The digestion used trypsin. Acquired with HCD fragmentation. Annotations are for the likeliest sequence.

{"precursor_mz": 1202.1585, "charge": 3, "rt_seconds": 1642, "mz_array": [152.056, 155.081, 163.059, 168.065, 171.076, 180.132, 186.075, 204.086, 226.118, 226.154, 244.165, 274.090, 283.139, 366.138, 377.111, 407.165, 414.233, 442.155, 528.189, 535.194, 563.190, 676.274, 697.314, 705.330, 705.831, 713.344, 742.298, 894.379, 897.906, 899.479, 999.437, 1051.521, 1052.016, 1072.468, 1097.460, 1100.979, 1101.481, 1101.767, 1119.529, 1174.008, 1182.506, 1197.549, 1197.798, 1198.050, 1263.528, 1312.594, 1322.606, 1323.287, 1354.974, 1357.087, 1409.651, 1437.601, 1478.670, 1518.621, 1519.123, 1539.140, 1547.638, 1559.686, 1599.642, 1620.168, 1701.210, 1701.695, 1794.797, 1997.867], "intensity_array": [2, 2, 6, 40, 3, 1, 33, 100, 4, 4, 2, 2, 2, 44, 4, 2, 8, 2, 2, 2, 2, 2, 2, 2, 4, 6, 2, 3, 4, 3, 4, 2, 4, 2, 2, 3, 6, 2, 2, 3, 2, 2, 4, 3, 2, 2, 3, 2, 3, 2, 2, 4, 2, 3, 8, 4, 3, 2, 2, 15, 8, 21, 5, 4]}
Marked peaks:
- 894.379: y8
- 1119.529: y10
- 377.111: b3
- 563.190: b4
- 676.274: b5
- 535.194: a4
- 168.065: oxonium HexNAc-2H2O
- 186.075: oxonium HexNAc-H2O
- 204.086: oxonium HexNAc
- 366.138: oxonium HexHexNAc
- 528.189: oxonium Hex2HexNAc
- 897.906: Y0 2+
- 999.437: Y1 2+
- 1072.468: Y1+Fuc 2+
- 1100.979: Y2 2+
- 1174.008: Y2+Fuc 2+
- 1794.797: Y0
- 1997.867: Y1
- 226.154: internal PK
- 1101.481: Y2 2+ M+1
Best candidate: TC(+57.02)DWLPKPN(+1809.67)MSASC(+57.02)K
Chance of being right: 90%
Modifications: carbamidomethylation on C2, an N-glycan of composition HexNAc5Hex4Fuc1 on N9 and carbamidomethylation on C14
Monoisotopic mass: 3603.4560 Da
Precursor mass error: -0.6 ppm
Matched intensity: 62%
Backbone bonds with an ion: 4 of 14
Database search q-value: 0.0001
Measured neutral mass: 3603.454 Da
Stretches of unproven order: T1-D3, P6-K7, P8-K15